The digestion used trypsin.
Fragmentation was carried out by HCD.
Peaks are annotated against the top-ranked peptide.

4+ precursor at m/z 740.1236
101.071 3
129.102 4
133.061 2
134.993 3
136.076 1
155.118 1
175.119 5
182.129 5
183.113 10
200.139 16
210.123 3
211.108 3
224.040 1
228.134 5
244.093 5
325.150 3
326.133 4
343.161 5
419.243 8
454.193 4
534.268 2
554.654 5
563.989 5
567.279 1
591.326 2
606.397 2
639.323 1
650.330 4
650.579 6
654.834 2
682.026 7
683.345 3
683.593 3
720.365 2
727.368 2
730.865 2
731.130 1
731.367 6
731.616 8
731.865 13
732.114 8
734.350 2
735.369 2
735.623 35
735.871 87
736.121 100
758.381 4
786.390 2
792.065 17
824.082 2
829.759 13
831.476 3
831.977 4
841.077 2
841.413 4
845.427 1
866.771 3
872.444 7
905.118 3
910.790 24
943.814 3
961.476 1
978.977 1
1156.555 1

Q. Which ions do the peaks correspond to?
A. 175.119 [y1 +R]; 419.243 [y3 +IM]; 210.123 [y3^2]; 534.268 [y4 +D]; 734.350 [y6 +AE]; 961.476 [y8 +NL]; 730.865 [y12^2]; 639.323 [y16^3]; 682.026 [y17^3 +K]; 720.365 [y18^3 +D]; 758.381 [y19^3 +N]; 792.065 [y20^3 +T]; 829.759 [y21^3 +L]; 872.444 [y22^3 +Q]; 910.790 [y23^3 +D]; 683.345 [y23^4]; 943.814 [y24^3 +V]; 228.134 [b2 +QV]; 343.161 [b3 +D]; 211.108 [b2-17]; 325.150 [b3-18]; 326.133 [b3-17]; 454.193 [b4-17]; 567.279 [b5-17]; 101.071 [a1]; 200.139 [a2]; 735.623 [precursor-18^4]; 735.871 [precursor-17^4]; 244.093 [DQ internal]; 683.593 [y23^4 isotope]; 736.121 [precursor-17^4 isotope]

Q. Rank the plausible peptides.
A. QVDQLTNDKARVEVERDNLAEDIMR (confidence 99%)